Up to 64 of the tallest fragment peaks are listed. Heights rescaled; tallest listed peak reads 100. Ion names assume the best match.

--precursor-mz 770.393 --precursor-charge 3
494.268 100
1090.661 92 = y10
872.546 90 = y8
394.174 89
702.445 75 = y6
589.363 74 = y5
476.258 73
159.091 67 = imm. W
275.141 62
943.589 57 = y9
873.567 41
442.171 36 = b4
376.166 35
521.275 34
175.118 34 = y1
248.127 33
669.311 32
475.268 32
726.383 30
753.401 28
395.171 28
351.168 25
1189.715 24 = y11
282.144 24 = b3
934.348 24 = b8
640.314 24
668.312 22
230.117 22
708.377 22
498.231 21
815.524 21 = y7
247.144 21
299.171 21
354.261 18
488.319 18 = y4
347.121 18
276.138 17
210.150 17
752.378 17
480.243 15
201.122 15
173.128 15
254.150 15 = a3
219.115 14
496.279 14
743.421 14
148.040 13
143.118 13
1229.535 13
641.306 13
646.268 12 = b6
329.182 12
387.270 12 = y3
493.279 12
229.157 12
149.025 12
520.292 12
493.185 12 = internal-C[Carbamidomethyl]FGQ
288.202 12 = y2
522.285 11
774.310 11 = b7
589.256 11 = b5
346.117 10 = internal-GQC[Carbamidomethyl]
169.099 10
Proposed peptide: [Gln->pyro-Glu]-QAVC[Carbamidomethyl]FGQC[Carbamidomethyl]WVFAGILTTVLR
Conf.: 99%
Not ruled out: none close
Modifications: cyclisation to pyroglutamate on the N-terminus, carbamidomethylation on C4 and carbamidomethylation on C8 | Formula: C106H161N27O27S2 | Protein's organism: Homo sapiens | Neutral mass: 2308.157 Da | Order not fixed by the main ion series: Q1-V3

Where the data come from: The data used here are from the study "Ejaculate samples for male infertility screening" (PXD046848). The material is from Homo sapiens. Sample conditions: material: spermatozoa; clinical group: healthy normozoospermic fertile. The digesting enzyme was trypsin. Data were collected on Q Exactive HF.